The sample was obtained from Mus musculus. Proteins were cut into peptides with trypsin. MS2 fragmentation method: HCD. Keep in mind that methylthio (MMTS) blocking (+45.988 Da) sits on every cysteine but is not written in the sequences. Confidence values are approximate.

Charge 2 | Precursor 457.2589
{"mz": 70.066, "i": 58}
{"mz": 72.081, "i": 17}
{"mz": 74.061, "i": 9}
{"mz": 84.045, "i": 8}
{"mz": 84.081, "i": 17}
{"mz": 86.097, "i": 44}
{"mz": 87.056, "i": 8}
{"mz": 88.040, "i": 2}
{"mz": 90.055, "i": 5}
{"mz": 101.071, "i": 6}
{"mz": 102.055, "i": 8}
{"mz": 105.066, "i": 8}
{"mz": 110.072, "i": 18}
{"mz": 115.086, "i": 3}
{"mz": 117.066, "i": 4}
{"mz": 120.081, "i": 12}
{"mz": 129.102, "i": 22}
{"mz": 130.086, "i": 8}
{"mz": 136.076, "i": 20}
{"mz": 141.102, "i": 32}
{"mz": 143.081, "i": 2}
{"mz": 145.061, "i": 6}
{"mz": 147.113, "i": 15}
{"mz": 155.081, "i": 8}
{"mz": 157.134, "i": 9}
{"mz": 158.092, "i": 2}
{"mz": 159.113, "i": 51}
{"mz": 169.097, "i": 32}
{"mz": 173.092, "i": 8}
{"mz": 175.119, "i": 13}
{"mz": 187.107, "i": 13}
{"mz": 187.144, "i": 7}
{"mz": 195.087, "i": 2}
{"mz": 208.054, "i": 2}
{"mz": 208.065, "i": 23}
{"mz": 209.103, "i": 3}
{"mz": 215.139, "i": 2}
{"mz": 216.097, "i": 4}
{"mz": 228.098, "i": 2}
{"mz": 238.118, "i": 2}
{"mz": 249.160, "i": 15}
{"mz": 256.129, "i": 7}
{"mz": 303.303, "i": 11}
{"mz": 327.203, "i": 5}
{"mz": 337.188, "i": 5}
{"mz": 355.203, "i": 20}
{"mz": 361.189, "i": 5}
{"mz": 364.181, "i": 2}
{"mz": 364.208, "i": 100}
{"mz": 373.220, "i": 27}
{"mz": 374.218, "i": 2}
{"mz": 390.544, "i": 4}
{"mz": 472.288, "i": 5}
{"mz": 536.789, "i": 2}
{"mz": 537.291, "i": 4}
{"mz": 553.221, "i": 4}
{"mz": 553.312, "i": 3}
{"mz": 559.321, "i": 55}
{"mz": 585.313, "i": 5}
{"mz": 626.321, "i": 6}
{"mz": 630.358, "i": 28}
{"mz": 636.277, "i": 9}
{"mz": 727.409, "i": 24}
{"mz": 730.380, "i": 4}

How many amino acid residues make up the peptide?
Residue count: 9.

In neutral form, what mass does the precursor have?
912.503 Da; that is (m/z − 1.00728) times 2.

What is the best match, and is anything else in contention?
SVPASVPTR (0.99)

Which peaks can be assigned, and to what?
{"364.208": "y7++", "70.066": "imm P", "559.321": "y5", "159.113": "a2", "169.097": "b2-H2O", "630.358": "y6", "373.220": "y3", "727.409": "y7", "72.081": "imm V", "187.107": "b2", "175.119": "y1", "74.061": "imm T", "256.129": "internal PAS", "472.288": "y4", "337.188": "b4-H2O", "238.118": "internal PAS-H2O", "158.092": "y1-NH3"}